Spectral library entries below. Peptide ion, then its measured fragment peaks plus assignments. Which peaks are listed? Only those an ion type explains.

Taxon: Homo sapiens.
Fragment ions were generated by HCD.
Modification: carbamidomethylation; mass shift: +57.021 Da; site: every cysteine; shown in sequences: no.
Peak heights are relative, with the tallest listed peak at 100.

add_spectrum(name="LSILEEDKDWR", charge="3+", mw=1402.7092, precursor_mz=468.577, peaks=[(102.055, 2, "Imm-E"), (159.092, 2, "Imm-W"), (173.128, 65, "a2"), (175.118, 6, "y1"), (183.112, 2, "b2-H2O"), (199.180, 18, "int(IL-CO)"), (201.123, 37, "b2"), (215.138, 11, "int(LE-CO)"), (227.175, 8, "int(IL)"), (243.134, 11, "int(LE)"), (244.130, 2, "int(DK)"), (296.199, 4, "b3-H2O"), (314.205, 4, "b3"), (344.174, 2, "y2-NH3"), (356.218, 1, "int(ILE)"), (359.154, 1, "int(DKD)"), (360.178, 2, "y5²⁺"), (361.197, 100, "y2"), (415.691, 7, "y6-H2O²⁺"), (424.697, 2, "y6²⁺"), (476.225, 9, "y3"), (480.215, 9, "y7-H2O²⁺"), (480.711, 3, "y7-NH3²⁺"), (489.220, 10, "y7²⁺"), (545.760, 25, "y8²⁺"), (602.302, 12, "y9²⁺"), (604.320, 9, "y4"), (645.818, 24, "y10²⁺"), (719.348, 10, "y5"), (848.386, 18, "y6"), (959.415, 5, "y7-H2O"), (977.432, 28, "y7"), (1090.517, 14, "y8")])
Est. probability: 0.99

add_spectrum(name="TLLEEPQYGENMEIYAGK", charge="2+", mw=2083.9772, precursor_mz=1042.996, peaks=[(147.112, 6, "y1"), (187.144, 34, "a2"), (204.134, 15, "y2"), (215.138, 45, "b2"), (226.118, 19, "int(PQ)"), (243.133, 28, "int(LE)"), (259.092, 11, "int(EE)"), (275.171, 20, "y3"), (328.221, 21, "b3"), (348.191, 10, "int(IYA)"), (372.174, 19, "int(LEE)"), (438.232, 30, "y4"), (457.265, 13, "b4"), (551.312, 5, "y5"), (568.296, 5, "b5-H2O"), (680.358, 5, "y6"), (750.343, 32, "y13²⁺"), (925.443, 12, "y8"), (1054.482, 5, "y9"), (1111.506, 31, "y10"), (1143.526, 6, "b10-NH3"), (1274.571, 29, "b11"), (1499.679, 100, "y13"), (1611.698, 5, "y14-NH3"), (1628.718, 11, "y14"), (1629.733, 13, "b14-H2O")])
Est. probability: 0.99

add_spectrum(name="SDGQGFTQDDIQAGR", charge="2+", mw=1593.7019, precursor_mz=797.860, peaks=[(120.081, 8, "Imm-F"), (173.056, 4, "int(DG)"), (175.071, 6, "a2"), (175.119, 15, "y1"), (185.055, 5, "b2-H2O"), (186.087, 29, "int(GQ)"), (203.066, 30, "b2"), (205.097, 5, "int(GF)"), (232.140, 34, "y2"), (242.077, 5, "b3-H2O"), (243.109, 10, "int(GQG)"), (260.088, 18, "b3"), (303.176, 39, "y3"), (414.204, 4, "y4-NH3"), (427.159, 8, "b5-H2O"), (428.144, 8, "b5-NH3"), (431.236, 34, "y4"), (544.319, 34, "y5"), (574.222, 6, "b6-H2O"), (659.349, 34, "y6"), (659.806, 5, "y12-NH3²⁺"), (696.818, 5, "y13²⁺"), (774.369, 42, "y7"), (788.850, 6, "p-H2O²⁺"), (884.415, 6, "y8-H2O"), (885.405, 6, "y8-NH3"), (902.436, 42, "y8"), (1003.476, 100, "y9"), (1150.544, 31, "y10"), (1207.570, 86, "y11")])
Est. probability: 0.99

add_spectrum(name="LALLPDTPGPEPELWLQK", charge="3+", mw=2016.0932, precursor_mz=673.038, peaks=[(147.112, 14, "y1"), (155.081, 14, "int(PG)"), (157.133, 20, "a2"), (185.128, 53, "b2"), (199.107, 19, "int(TP)"), (199.179, 15, "int(LL-CO)"), (213.086, 25, "int(PD)"), (227.102, 37, "int(PE)"), (227.175, 8, "int(LL)"), (242.149, 7, "int(LQ)"), (258.143, 7, "y2-NH3"), (275.170, 13, "y2"), (284.123, 5, "int(GPE)"), (296.121, 6, "int(PDT-H2O)"), (298.212, 81, "b3"), (314.133, 33, "int(PDT)"), (340.187, 15, "int(PEL)"), (353.180, 14, "int(TPGP)"), (381.175, 27, "int(PGPE)"), (383.299, 14, "a4"), (388.254, 19, "y3"), (411.293, 14, "b4"), (457.260, 41, "y7²⁺"), (526.263, 8, "int(PELW)"), (561.305, 8, "y9-H2O²⁺"), (570.306, 13, "y9²⁺"), (574.330, 14, "y4"), (647.343, 44, "y11²⁺"), (687.417, 16, "y5"), (816.459, 7, "y6"), (913.510, 100, "y7"), (1196.628, 16, "y10"), (1293.688, 30, "y11")])
Est. probability: 0.99

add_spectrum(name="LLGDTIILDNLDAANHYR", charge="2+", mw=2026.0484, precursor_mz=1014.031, peaks=[(175.119, 21, "y1"), (199.180, 18, "a2"), (215.138, 19, "int(TI)"), (227.175, 24, "b2"), (274.103, 17, "int(GDT)"), (284.196, 6, "b3"), (286.139, 9, "int(LGD)"), (328.223, 7, "int(TII)"), (338.180, 8, "y2"), (387.185, 28, "int(LGDT)"), (399.223, 22, "b4"), (472.276, 8, "a5"), (475.241, 8, "y3"), (482.261, 33, "b5-H2O"), (500.273, 47, "b5"), (585.361, 8, "a6"), (589.280, 10, "y4"), (595.347, 33, "b6-H2O"), (613.352, 54, "b6"), (660.318, 17, "y5"), (707.850, 7, "y12²⁺"), (708.433, 6, "b7-H2O"), (726.439, 24, "b7"), (731.355, 57, "y6"), (846.383, 37, "y7"), (954.553, 10, "b9"), (959.459, 17, "y8"), (1005.525, 6, "p-NH3²⁺"), (1006.021, 10, "p-NH3²⁺ isotope"), (1073.513, 64, "y9"), (1188.542, 75, "y10"), (1284.599, 20, "y11-NH3"), (1301.616, 100, "y11"), (1414.703, 99, "y12"), (1527.792, 18, "y13"), (1800.883, 8, "y16")])
Est. probability: 0.99

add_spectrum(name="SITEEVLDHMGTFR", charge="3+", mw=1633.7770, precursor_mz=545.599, peaks=[(120.081, 4, "Imm-F"), (173.128, 100, "a2"), (175.119, 5, "y1"), (183.113, 2, "b2-H2O"), (201.123, 23, "b2"), (203.102, 16, "int(TE-CO)"), (213.086, 3, "int(TE-H2O)"), (215.138, 1, "int(IT)"), (229.118, 4, "int(EV)"), (231.097, 22, "int(TE)"), (241.082, 2, "int(EE-H2O)"), (253.092, 2, "int(DH)"), (259.093, 4, "int(EE)"), (302.170, 2, "b3"), (322.185, 2, "y2"), (342.129, 2, "int(TEE-H2O)"), (358.161, 2, "int(EEV)"), (360.139, 24, "int(TEE)"), (366.175, 2, "int(LDH)"), (374.681, 8, "y6²⁺"), (413.201, 2, "b4-H2O"), (423.233, 2, "y3"), (431.210, 3, "b4"), (432.192, 4, "y7²⁺"), (459.207, 8, "int(TEEV)"), (480.256, 16, "y4"), (488.738, 8, "y8²⁺"), (538.272, 9, "y9²⁺"), (539.598, 3, "p-H2O³⁺"), (539.929, 3, "p-NH3³⁺"), (593.785, 9, "y10-H2O²⁺"), (602.792, 11, "y10²⁺"), (611.296, 16, "y5"), (658.314, 5, "y11-H2O²⁺"), (658.805, 3, "y11-NH3²⁺"), (667.311, 7, "y11²⁺"), (708.832, 4, "y12-H2O²⁺"), (717.835, 33, "y12²⁺"), (748.354, 23, "y6"), (863.379, 22, "y7"), (976.464, 22, "y8"), (1075.538, 6, "y9"), (1204.580, 6, "y10")])
Est. probability: 0.99